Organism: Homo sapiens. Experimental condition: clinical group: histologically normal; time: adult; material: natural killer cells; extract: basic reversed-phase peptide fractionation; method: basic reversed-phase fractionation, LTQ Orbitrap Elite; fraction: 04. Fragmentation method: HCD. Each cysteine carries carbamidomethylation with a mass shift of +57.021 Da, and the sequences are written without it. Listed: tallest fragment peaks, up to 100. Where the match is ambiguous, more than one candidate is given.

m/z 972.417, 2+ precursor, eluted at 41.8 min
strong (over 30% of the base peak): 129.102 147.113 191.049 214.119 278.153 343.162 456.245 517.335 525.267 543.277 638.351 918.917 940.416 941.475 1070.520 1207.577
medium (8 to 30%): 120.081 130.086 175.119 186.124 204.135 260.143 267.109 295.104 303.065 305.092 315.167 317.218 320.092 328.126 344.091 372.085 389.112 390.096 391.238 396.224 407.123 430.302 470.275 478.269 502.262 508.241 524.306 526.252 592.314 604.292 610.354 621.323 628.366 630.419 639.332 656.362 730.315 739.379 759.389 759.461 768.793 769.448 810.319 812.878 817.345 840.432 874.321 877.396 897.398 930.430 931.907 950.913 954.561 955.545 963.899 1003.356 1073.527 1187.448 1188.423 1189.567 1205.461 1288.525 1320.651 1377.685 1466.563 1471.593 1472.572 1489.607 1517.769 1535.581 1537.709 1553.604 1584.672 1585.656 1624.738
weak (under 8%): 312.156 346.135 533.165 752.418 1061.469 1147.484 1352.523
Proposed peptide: [Carbamyl]-M[Oxidation]ESCGIHETTFNSIMK
Probability: 99%
Mods: carbamylation on the N-terminus and oxidation on M1
Monoisotopic mass: 1942.8223 Da
Bonds covered: 15 of 15
Stretches of unproven order: none
Annotated peaks: {"immonium F": 120.081, "y1-H2O": 129.102, "y1-NH3": 130.086, "y1": 147.113, "b1": 191.049, "y2-H2O": 260.143, "int HE": 267.109, "y2": 278.153, "int SCG": 305.092, "int NSI": 315.167, "b2": 320.092, "b3-H2O": 389.112, "y3": 391.238, "b3": 407.123, "y4": 478.269, "y5": 592.314, "y10++": 604.292, "y6": 739.379, "b13-NH3++": 768.793, "b7-CH4SO": 810.319, "y14++": 812.878, "y7": 840.432, "b7": 874.321, "y15++": 877.396, "precursor-CH4SO++": 940.416, "y8": 941.475, "precursor-NH3++": 963.899, "b8": 1003.356, "y9": 1070.520, "b10-H2O": 1187.448, "y10-H2O": 1189.567, "b10": 1205.461, "y10": 1207.577, "b11-CH4SO": 1288.525, "y11": 1320.651, "b11": 1352.523, "y12": 1377.685, "b12": 1466.563, "b13-CH4SO": 1489.607, "b13-H2O": 1535.581, "y13": 1537.709, "b13": 1553.604, "y14": 1624.738}